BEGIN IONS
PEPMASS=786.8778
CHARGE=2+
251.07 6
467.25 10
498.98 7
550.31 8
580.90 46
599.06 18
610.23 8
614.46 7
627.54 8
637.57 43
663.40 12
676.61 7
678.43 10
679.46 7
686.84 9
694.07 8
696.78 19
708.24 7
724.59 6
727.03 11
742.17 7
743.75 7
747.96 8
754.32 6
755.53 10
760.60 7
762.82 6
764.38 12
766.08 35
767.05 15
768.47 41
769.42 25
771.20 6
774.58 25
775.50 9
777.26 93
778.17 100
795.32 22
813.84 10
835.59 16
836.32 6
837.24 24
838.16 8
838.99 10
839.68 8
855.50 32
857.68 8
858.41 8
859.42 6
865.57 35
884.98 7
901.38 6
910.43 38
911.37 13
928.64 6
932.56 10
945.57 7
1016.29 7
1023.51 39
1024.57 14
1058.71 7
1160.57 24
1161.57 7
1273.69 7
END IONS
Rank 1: WLLHLDGQTC[Carbamidomethyl]SSR (99%)
Modified residues: carbamidomethylation on C10
Calculated monoisotopic mass: 1571.7515 Da
Bond coverage: 8 of 12
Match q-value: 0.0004
Protein: Glycosyl transferase CAP10 domain-containing protein (CHLRE_09g387652v5, A0A2K3DDX1)
Position in protein: 223-235
Stretches of unproven order: T9-R13
Fragment annotation: 778.17 precursor-H2O++ | 580.90 y10++ | 637.57 y11++ | 1023.51 y9 | 910.43 y8 | 1160.57 y10 | 795.32 y7 | 835.59 b7 | 1024.57 y9 13C | 911.37 y8 13C | 663.40 b5 | 550.31 b4 | 610.23 y5 | 694.07 y12++ | 1161.57 y10 13C | 945.57 b8-H2O | 760.60 b6-H2O | 1273.69 y11

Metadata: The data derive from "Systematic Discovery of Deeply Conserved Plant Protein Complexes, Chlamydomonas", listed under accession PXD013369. The biological source of the sample is Chlamydomonas reinhardtii. Sample conditions: run type: fraction series; strain: UTEX 2337 (cell wall-less); material: whole cells; extract: nuclear extract (CelLytic PN kit); method: size exclusion fractionation (BioSep-SEC-s4000), Orbitrap Fusion; fraction: 34. Peptides were generated by digestion with trypsin. Fragment m/z values are accurate only to about 0.5.